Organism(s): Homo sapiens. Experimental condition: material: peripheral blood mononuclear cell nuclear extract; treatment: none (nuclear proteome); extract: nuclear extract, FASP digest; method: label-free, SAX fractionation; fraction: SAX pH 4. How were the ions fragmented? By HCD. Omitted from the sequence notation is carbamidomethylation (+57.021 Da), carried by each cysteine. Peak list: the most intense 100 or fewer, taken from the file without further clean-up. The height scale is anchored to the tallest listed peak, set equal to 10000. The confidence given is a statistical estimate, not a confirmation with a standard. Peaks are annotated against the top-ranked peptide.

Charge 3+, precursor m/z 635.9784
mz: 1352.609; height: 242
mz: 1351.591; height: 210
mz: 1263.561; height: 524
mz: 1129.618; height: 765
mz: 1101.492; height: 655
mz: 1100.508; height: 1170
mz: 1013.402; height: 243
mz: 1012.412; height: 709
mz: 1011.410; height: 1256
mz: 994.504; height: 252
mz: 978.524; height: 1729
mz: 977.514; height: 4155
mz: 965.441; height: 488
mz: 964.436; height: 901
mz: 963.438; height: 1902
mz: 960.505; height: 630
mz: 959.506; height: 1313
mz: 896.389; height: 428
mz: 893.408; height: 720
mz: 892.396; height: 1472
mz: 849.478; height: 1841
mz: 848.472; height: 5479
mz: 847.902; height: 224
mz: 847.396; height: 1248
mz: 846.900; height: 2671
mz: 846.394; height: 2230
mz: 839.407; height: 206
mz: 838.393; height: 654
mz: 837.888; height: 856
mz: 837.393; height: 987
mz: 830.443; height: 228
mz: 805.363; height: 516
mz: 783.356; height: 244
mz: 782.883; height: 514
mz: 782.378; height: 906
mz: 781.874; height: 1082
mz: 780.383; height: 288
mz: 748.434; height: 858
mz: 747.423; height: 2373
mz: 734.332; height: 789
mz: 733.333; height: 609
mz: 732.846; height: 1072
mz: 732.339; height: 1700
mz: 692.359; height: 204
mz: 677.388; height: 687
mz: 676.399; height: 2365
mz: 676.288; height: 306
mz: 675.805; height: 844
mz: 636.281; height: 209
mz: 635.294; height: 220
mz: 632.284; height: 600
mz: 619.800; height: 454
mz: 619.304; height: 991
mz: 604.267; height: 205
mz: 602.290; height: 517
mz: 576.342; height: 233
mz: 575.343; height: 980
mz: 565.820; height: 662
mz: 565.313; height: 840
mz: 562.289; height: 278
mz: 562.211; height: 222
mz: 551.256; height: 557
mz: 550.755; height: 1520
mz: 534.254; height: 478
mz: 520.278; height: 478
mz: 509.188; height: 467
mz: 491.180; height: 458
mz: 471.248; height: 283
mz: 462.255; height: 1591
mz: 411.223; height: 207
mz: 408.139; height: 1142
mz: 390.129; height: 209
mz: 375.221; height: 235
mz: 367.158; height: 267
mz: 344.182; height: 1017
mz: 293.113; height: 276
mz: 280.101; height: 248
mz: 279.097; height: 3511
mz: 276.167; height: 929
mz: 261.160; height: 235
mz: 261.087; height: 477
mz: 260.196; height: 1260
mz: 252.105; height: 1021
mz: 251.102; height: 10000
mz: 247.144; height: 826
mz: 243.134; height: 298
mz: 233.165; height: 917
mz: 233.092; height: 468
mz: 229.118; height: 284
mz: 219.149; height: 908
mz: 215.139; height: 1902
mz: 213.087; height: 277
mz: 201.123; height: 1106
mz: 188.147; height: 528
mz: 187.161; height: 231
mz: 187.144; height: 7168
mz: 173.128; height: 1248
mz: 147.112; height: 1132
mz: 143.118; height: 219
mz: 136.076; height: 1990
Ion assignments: {"276.167": "y(2) +TR", "534.254": "y(4) +EE", "734.332": "y(6) +AE", "805.363": "y(7) +A", "892.396": "y(8) +S", "963.438": "y(9) +A", "1100.508": "y(10) +H", "550.755": "y(10)²⁺", "1263.561": "y(11) +Y", "632.284": "y(11)²⁺", "675.805": "y(12)²⁺ +S", "732.339": "y(13)²⁺ +L", "781.874": "y(14)²⁺ +V", "846.394": "y(15)²⁺ +E", "215.139": "b(2) +TL", "344.182": "b(3) +E", "837.393": "y(15)-H2O²⁺", "187.144": "a(2)", "136.076": "Imm-Y", "188.147": "a(2) M+1", "551.256": "y(10)²⁺ M+1", "732.846": "y(13)²⁺ M+1", "782.378": "y(14)²⁺ M+1", "782.883": "y(14)²⁺ M+2", "837.888": "y(15)-H2O²⁺ M+1", "838.393": "y(15)-H2O²⁺ M+2", "846.900": "y(15)²⁺ M+1", "847.396": "y(15)²⁺ M+2", "847.902": "y(15)²⁺ M+3", "964.436": "y(9) M+1", "965.441": "y(9) M+2"}
Candidate: TLEVLSYHASAAEEETR (very high, 99%)
Calculated monoisotopic mass: 1904.9116 Da; Organism: Homo sapiens; Order not fixed by the main ion series: T1-L2, A12-E13, T16-R17